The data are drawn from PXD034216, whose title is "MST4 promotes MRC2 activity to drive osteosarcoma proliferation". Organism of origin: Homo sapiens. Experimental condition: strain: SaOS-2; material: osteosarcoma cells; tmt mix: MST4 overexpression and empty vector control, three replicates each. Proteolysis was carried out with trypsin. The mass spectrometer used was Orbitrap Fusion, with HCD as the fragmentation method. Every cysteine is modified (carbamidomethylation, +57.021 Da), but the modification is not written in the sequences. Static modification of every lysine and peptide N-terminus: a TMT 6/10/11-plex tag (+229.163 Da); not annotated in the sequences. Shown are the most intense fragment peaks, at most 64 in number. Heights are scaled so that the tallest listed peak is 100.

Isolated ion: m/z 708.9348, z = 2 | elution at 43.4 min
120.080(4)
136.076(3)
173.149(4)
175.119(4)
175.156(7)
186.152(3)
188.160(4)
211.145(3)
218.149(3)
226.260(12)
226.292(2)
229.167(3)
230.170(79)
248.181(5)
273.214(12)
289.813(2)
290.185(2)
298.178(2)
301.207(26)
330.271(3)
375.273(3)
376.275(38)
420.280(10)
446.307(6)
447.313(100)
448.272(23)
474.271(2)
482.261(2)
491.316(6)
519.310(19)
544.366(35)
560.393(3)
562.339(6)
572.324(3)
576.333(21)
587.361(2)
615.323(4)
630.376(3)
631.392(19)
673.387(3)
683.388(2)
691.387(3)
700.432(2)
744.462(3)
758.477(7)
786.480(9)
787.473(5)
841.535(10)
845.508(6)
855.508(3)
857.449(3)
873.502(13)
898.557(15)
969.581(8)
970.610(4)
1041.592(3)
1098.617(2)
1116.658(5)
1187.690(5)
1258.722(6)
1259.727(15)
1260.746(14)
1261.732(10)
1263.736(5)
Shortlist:
1. AFAGPLSPAK, probability 0.99
Modifications: only the fixed ones | Elemental formula: C61[13C]8H111N13[15N]2O16 | Theoretical neutral mass: 1415.8542 Da | Precursor error: +0.6 ppm | Explained intensity: 71% | Cleavages seen: 9 of 9 | Protein: Ankyrin repeat and LEM domain-containing protein 2 (ANKLE2, Q86XL3) | Position in protein: 522-531 | Neutral mass: 1415.855 Da | Order not fixed by the main ion series: none
Peak annotations: immonium F (120.080) | internal PL (211.145) | cleaved tag (230.170) | a1 (273.214) | internal PLS (298.178) | b1 (301.207) | y1 (376.275) | a2 (420.280) | y2 (447.313) | b2 (448.272) | a3 (491.316) | b3 (519.310) | y3 (544.366) | b4 (576.333) | y4 (631.392) | b5 (673.387) | y6 (841.535) | a7 (845.508) | b7 (873.502) | y7 (898.557) | y8 (969.581) | b9 (1041.592) | y9 (1116.658)